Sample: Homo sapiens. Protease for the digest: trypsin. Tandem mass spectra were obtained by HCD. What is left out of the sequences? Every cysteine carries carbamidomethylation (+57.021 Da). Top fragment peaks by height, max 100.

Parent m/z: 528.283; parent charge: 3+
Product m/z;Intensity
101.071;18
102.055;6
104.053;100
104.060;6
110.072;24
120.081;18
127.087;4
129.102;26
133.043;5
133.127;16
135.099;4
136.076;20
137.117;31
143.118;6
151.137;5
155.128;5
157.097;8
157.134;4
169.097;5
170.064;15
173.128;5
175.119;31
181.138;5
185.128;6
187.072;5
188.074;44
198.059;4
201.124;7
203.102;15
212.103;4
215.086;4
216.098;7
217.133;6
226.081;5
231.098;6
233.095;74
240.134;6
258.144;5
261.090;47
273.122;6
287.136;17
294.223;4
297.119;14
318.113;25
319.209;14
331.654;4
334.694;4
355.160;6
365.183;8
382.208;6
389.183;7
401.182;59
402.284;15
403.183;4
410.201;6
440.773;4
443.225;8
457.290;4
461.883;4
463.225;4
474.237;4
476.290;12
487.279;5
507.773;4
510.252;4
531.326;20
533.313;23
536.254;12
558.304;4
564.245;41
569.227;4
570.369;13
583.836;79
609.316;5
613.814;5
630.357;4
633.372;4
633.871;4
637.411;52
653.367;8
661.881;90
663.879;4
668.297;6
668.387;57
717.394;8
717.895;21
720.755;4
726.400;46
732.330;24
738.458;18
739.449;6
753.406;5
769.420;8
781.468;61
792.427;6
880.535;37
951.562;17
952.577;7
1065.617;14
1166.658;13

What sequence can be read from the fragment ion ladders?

For precursor m/z 528.283 and charge 3+: neutral mass 1581.827 Da.

Series: y; read from: C-terminus; start: water plus a proton (19.018):
y1 175.119: +156.101 = R
y3 402.284: +227.165 = maybe K + V; order not shown
y4 531.326: +129.042 = E
y5 668.387: +137.061 = H
y6 781.468: +113.081 = L/I
y7 880.535: +99.067 = V
y8 951.562: +71.027 = A
y9 1065.617: +114.055 = N
y10 1166.658: +101.041 = T
Subtract the last y ion from the whole peptide (MH+): 416.18 = a gap, not read here

b ions read from the N-terminal end; the starting point is a proton (1.007):
b2 261.090: +260.083 = maybe E + M; order not shown
b3 318.113: +57.023 = G

b 318.113 plus y 1166.658 differs from the neutral mass plus two protons by 99.07 = V

Combined: <gap 260.083>GVTNAVLHE<gap 227.165>R. These steps give only the mass of each gap. I and L are not distinguished.

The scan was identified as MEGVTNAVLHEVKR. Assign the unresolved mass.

The gap of 260.083 is ME, calculated 260.083.
The gap of 227.165 is VK, calculated 227.163.
Total: 1581.830 Da calculated, 1581.827 Da from the precursor.

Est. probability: 0.99
Annotated peaks: 102.055 (immonium E), 104.053 (immonium M), 110.072 (immonium H), 129.102 (internal-GV-CO), 157.097 (internal-GV), 173.128 (internal-VT-CO), 175.119 (y_1), 187.072 (internal-EG), 201.124 (internal-VT), 216.098 (internal-TN), 233.095 (a_2), 240.134 (internal-GVT-H2O), 258.144 (internal-GVT), 261.090 (b_2), 287.136 (internal-TNA), 318.113 (b_3), 334.694 (y_5++), 402.284 (y_3), 440.773 (y_7++), 476.290 (y_8++), 531.326 (y_4), 533.313 (y_9++), 583.836 (y_10++), 633.372 (y_11++), 633.871 (y_11++ 13C), 653.367 (y_12-NH3++), 661.881 (y_12++), 668.387 (y_5), 717.394 (y_13-H2O++), 717.895 (y_13-NH3++), 726.400 (y_13++), 781.468 (y_6), 880.535 (y_7), 951.562 (y_8), 1065.617 (y_9), 1166.658 (y_10)